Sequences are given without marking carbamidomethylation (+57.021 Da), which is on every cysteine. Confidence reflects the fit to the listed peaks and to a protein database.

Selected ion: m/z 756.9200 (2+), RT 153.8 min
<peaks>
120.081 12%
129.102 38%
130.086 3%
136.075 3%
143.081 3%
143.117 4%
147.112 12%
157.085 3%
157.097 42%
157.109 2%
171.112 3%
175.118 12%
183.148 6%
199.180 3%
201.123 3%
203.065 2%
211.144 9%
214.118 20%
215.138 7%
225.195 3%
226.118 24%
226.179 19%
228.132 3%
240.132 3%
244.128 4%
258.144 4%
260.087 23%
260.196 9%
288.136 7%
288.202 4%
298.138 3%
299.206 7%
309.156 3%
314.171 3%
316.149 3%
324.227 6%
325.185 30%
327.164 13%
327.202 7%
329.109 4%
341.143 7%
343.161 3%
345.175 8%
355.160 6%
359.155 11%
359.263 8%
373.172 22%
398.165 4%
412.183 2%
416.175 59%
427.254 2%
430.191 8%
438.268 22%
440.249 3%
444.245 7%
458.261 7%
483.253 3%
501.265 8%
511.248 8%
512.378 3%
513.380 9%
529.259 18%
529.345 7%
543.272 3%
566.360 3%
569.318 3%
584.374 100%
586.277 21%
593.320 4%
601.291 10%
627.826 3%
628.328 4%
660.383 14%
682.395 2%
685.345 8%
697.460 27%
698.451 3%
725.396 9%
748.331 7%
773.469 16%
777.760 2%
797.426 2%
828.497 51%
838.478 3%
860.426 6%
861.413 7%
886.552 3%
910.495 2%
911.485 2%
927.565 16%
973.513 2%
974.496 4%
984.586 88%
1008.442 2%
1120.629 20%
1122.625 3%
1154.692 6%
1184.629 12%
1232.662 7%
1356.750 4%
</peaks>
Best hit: (+43.01)-LSDGIGVMLPQVLK (0.99)
Mods: carbamylation on the N-terminus; Precursor mass error: -8.4 ppm; Intensity explained: 66%; Protein's organism: Homo sapiens; Precursor neutral mass: 1511.825 Da; Order taken from the database: P10-Q11
Annotated peaks: 584.374 y5+ | 984.586 y9+ | 416.175 b4+ | 828.497 y7+ | 157.097 b1+ | 129.102 a1+ | 325.185 int PQV | 697.460 y6+ | 226.118 b2-H2O+ | 260.087 int SDG | 373.172 int SDGI | 438.268 int LPQV | 586.277 b6+ | 529.259 b5+ | 927.565 y8+ | 147.112 y1+ | 359.155 b3+ | 260.196 y2+ | 211.144 int LP | 685.345 b7+ | 359.263 y3+ | 511.248 b5-H2O+ | 501.265 a5+ | 327.202 int GIGV | 288.136 int GVM | 341.143 b3-H2O+ | 1154.692 y11+ | 183.148 int LP-CO | 398.165 b4-H2O+ | 244.128 b2+ | 1356.750 y13+ | 143.117 int GI-CO | 228.132 int QV | 130.086 y1-NH3+ | 171.112 int GI | 343.161 int DGIG | 203.065 int SD

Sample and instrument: Species of origin: Homo sapiens. Sample conditions: run type: fraction series; strain: HEK293; material: cells; dose: 1 mg peptide; fraction: 01. Proteins were subjected to digestion with trypsin. Precursor fragmentation: HCD.